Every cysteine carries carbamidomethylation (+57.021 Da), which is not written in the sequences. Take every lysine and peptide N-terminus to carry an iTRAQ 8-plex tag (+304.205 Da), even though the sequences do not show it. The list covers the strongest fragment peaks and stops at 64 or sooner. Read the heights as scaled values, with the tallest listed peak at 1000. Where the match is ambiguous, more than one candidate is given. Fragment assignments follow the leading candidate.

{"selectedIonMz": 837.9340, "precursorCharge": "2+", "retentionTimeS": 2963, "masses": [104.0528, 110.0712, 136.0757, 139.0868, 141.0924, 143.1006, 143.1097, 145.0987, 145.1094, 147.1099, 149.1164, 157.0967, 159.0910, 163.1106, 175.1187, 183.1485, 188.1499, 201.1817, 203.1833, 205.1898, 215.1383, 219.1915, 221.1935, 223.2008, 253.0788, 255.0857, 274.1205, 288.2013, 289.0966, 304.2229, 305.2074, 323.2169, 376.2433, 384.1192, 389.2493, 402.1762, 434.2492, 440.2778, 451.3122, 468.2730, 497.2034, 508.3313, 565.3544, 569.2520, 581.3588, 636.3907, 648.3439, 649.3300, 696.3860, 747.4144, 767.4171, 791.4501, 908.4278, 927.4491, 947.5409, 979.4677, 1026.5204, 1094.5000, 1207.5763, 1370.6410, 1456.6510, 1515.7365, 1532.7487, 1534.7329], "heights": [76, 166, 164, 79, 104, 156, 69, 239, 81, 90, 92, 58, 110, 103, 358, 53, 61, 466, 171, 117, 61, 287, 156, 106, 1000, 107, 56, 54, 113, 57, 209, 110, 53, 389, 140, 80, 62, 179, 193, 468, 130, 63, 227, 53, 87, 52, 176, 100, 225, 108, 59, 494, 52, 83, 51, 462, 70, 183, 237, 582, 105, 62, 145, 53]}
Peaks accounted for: y1 175.1187, y2 288.2013, y3 389.2493, y5 649.3300, y7 908.4278, y8 979.4677, y9 1094.5000, y10 1207.5763, b1 468.2730, b2 581.3588, b3 696.3860, b4 767.4171, b5 927.4491, b6 1026.5204, a1 440.2778, immonium M 104.0528, immonium Y 136.0757
Peptide matches:
1. YLDACVMETLR: 90%
Modifications: only the fixed ones; Chemical formula: C65[13C]7H119N18[15N]O22S2; Calculated mass: 1673.8424 Da; Matched intensity: 28%; Bond coverage: 9 of 10; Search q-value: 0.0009; Neutral mass: 1673.853 Da; Order not fixed by the main ion series: M7-E8

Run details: The origin of the sample is Penaeus vannamei. Sample conditions: material: hepatopancreas; treatment: white spot syndrome virus infection; time: 12 h post infection. The proteins had been digested by trypsin. Recorded on Q Exactive HF.